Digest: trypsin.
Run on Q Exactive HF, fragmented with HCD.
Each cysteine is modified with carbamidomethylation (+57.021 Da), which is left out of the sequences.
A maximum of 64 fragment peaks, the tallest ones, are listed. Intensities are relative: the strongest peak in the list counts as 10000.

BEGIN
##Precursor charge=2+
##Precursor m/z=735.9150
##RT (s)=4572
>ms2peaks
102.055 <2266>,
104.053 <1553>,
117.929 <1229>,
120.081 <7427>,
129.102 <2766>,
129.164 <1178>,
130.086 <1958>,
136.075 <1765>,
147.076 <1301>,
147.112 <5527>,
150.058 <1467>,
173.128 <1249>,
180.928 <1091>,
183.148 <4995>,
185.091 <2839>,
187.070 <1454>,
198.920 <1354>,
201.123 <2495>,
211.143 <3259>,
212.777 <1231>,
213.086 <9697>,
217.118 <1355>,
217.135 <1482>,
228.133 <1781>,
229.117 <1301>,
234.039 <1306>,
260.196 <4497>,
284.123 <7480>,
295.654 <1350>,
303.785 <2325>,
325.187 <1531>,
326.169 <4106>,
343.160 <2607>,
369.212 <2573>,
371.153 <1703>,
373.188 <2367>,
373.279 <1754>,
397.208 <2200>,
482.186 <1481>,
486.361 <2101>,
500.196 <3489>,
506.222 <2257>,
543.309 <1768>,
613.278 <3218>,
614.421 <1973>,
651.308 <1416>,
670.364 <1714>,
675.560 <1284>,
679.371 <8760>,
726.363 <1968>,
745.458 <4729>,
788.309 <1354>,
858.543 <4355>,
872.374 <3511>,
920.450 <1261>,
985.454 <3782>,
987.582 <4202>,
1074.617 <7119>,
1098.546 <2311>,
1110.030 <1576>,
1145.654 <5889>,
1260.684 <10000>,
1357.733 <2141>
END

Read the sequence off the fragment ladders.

Neutral precursor mass: 1469.815 Da, from m/z 735.9150 at charge 2+.

Beginning at water plus a proton (19.018), read the y ions from the C-terminus:
y1 147.112: +128.094 = K
y2 260.196: +113.084 = L/I
y3 373.279: +113.083 = L/I
y4 486.361: +113.082 = L/I
y5 614.421: +128.060 = Q
y6 745.458: +131.037 = M
y7 858.543: +113.085 = L/I
y8 987.582: +129.039 = E
y9 1074.617: +87.035 = S
y10 1145.654: +71.037 = A
y11 1260.684: +115.030 = D
y12 1357.733: +97.049 = P
From: last y ion; to: whole peptide (MH+); difference: 113.09 = L/I

b-ion series, N-terminus onward, starting at 1.007 (a proton):
b2 211.143: +210.136 = a gap that could be L/I + P
b3 326.169: +115.026 = D
b4 397.208: +71.039 = A
b6 613.278: +216.070 = a gap that could be D + T, or E + S
b7 726.363: +113.085 = L/I
b9 985.454: +259.091 = a gap that could be C(+57.02) + V, or M + Q
b10 1098.546: +113.092 = L/I
Whole peptide (MH+, less water) minus the last b ion: 354.27 = residues not identified by this step

The peptide matched here is LPDASEIMQILLK; its mass is calculated as 1469.816 Da. Note that the steps do not separate L from I.

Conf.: confident
Explained peaks:
ion	m/z
y1	147.112
y2	260.196
y3	373.279
y4	486.361
y5	614.421
y6	745.458
y7	858.543
y8	987.582
y9	1074.617
y10	1145.654
y11	1260.684
y12	1357.733
y12 2+	679.371
b2	211.143
b3	326.169
b4	397.208
b6	613.278
b7	726.363
b9	985.454
b10	1098.546
y1-H2O	129.102
y1-NH3	130.086
y12-H2O 2+	670.364
a2	183.148
a4	369.212
int(PD-CO)	185.091
int(DA)	187.070
int(PD)	213.086
int(PDA)	284.123
int(PDAS)	371.153
int(IMQ)	373.188
int(PDASE)	500.196
imm. E	102.055
imm. M	104.053